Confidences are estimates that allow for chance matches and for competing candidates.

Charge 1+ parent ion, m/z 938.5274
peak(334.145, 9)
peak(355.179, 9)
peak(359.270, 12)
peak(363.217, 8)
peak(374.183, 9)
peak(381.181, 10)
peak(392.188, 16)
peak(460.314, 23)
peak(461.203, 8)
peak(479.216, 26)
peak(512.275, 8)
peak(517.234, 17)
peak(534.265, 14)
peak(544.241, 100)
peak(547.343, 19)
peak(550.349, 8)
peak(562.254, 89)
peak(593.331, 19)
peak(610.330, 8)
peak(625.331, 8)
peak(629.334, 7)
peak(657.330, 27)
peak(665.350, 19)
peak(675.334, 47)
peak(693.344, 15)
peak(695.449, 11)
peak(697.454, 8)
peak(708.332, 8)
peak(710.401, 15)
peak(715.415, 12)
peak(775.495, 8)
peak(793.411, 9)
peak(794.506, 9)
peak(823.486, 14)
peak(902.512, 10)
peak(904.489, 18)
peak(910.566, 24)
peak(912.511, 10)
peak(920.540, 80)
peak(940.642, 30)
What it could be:
* DLYSTIKV (0.99)
Calculated mass: 937.5120 Da
Precursor mass error: +8.6 ppm
Bonds covered: 6 of 7
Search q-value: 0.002
Species: Homo sapiens
Measured neutral mass: 937.520 Da
Order not fixed by the main ion series: K7-V8
Peak labels:
- y3, 359.270
- y4, 460.314
- y5, 547.343
- y6, 710.401
- y7, 823.486
- b3, 392.188
- b4, 479.216
- b6, 693.344
- b4-H2O, 461.203
- b5-H2O, 562.254
- b6-H2O, 675.334
- a6, 665.350
- precursor-H2O, 920.540

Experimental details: In terms of species, the sample is from Homo sapiens. Sample conditions: material: pancreatic islets; clinical group: non-diabetic donor; treatment: none (untreated); extract: HLA class I-bound peptides (W6/32 immunoprecipitation). Digestion enzyme: none used. Source instrument: timsTOF SCP.